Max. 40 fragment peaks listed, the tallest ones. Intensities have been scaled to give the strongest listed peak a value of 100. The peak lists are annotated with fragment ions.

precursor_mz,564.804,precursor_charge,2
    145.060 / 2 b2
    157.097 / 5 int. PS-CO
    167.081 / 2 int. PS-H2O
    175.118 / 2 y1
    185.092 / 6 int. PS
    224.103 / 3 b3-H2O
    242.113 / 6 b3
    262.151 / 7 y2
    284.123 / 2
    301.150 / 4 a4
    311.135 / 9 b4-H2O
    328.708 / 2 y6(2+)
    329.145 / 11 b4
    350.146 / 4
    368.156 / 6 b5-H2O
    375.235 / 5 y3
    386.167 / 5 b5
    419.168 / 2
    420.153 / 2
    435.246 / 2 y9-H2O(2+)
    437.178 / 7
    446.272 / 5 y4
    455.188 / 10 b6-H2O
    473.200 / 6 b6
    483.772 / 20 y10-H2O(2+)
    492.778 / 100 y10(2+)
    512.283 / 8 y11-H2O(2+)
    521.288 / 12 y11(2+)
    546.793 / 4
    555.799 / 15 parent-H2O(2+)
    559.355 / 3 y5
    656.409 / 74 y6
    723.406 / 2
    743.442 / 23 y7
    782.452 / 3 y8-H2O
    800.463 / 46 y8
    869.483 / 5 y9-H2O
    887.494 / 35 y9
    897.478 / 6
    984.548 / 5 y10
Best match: SGPSGSPLALSR
Match confidence: very high, 99%
Alternatives: none
Intensity explained: 94%; Protein's organism: Ferrimicrobium acidiphilum; Neutral mass: 1127.593 Da; Order not shown by the fragments: none

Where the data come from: The biological material was derived from Ferrimicrobium acidiphilum DSM 19497. Conditions of this sample: strain: DSM 19497; material: cells. The sample was digested using trypsin. Note that the data were acquired on Orbitrap Fusion with HCD fragmentation.